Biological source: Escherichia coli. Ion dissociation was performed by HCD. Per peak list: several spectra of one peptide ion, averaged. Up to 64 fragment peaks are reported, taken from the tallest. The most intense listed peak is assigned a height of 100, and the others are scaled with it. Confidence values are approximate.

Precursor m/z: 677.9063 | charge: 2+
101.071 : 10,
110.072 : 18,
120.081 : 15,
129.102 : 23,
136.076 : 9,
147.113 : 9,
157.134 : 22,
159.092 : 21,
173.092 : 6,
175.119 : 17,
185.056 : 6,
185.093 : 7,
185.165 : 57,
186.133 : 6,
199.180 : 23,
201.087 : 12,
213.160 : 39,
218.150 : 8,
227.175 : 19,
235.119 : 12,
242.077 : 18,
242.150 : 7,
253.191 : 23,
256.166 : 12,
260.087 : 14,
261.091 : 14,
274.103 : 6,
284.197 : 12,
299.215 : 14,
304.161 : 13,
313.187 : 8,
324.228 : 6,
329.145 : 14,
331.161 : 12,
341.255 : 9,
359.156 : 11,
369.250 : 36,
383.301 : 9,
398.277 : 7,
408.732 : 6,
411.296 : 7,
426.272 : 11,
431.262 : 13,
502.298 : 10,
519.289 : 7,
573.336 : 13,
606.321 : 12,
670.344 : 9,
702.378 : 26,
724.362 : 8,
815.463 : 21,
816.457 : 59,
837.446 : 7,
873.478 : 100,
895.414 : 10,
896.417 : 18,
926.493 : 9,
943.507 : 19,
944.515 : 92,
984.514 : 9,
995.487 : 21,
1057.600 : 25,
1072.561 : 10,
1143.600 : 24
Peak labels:
- 175.119: y1+
- 519.289: y5+
- 606.321: y6+
- 816.457: y8+
- 408.732: y8++
- 873.478: y9+
- 944.515: y10+
- 1057.600: y11+
- 411.296: b4+
- 702.378: y7-NH3+
- 157.134: a2+
- 383.301: a4+
- 242.150: int. LAG
- 369.250: int. ALLA
Peptide call: IALLAGPLSSVSAR 0.98
Mods: none; Monoisotopic mass: 1353.7980 Da; Share of listed intensity explained: 38%